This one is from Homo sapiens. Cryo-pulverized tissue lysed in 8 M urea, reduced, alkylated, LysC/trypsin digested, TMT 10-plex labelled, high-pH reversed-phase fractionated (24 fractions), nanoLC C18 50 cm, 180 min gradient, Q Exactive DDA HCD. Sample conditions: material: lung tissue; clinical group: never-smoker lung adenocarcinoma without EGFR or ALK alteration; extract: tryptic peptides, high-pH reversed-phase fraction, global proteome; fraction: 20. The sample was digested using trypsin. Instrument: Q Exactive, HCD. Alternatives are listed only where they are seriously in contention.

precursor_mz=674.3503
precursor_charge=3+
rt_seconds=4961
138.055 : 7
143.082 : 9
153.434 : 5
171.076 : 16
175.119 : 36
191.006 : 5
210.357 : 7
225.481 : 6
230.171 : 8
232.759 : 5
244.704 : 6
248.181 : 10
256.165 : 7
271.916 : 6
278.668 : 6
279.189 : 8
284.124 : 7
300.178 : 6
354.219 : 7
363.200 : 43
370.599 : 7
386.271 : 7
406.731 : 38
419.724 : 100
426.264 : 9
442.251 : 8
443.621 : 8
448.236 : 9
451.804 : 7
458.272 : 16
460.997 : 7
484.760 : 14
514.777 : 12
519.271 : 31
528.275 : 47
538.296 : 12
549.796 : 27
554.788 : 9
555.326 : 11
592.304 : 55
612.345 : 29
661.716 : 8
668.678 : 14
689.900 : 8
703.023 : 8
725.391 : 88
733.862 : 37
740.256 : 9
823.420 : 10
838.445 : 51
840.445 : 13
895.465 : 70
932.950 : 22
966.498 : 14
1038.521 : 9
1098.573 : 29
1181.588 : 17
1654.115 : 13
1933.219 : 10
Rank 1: [TMT6plex]-RGPNGEAGSAGP[Oxidation]P[Oxidation]GPP[Oxidation]GLR
Posterior probability: 75%
Identified fragments: 143.08: int(GP[Oxidation]-CO); 171.08: int(GP[Oxidation]); 175.12: y1; 230.17: whole tag; 284.12: int(GP[Oxidation]P[Oxidation]); 363.20: y7++; 386.27: b1; 419.72: y8++; 426.26: b2-NH3; 448.24: y9++; 458.27: y4; 484.76: b8++; 519.27: b9-H2O++; 528.28: b9++; 538.30: y5-NH3; 554.79: b10-H2O++; 555.33: y5; 592.30: b11++; 612.35: y6; 668.68: precursor-NH3+++; 725.39: y7; 733.86: b14++; 823.42: b6-NH3; 838.45: y8; 840.45: b6; 895.47: y9; 966.50: y10; 1038.52: b9-NH3; 1181.59: y13